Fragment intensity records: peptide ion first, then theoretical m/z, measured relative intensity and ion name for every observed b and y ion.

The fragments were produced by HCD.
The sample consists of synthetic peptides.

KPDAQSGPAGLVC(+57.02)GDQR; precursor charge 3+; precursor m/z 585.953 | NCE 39
175.119 16 y1
226.155 5 b2
303.178 100 y2
318.132 4 y5^2
391.196 2 b8^2
418.204 7 y3
455.225 4 b10^2
475.226 24 y4
540.278 5 b5
627.310 2 b6
635.257 81 y5
684.331 34 b7
734.325 46 y6
847.409 8 y7
852.421 5 b9
904.431 18 y8
909.442 36 b10
975.468 8 y9
1022.527 16 b11
1072.520 2 y10
1121.595 2 b12

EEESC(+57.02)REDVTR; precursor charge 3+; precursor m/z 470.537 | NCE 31
175.119 9 y1
259.092 3 b2
276.167 10 y2
375.235 18 y3
388.206 22 y6^2
468.222 38 y7^2
490.262 8 y4
511.738 100 y8^2
576.259 82 y9^2
619.305 7 y5
640.780 12 y10^2

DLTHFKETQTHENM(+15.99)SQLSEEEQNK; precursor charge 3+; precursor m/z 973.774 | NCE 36
147.113 36 y1
229.118 30 b2
261.156 100 y2
330.166 16 b3
389.214 29 y3
467.225 80 b4
518.257 33 y4
614.293 57 b5
647.299 39 y5
669.826 25 b11^2
734.347 33 b12^2
742.388 17 b6
776.342 20 y6
791.368 45 b13^2
859.868 10 y14^2
863.374 52 y7
864.886 17 b14^2
871.431 12 b7
908.402 20 b15^2
972.431 23 b16^2
976.458 25 y8
1100.537 11 b9
1191.549 19 y10
1201.532 18 b20^2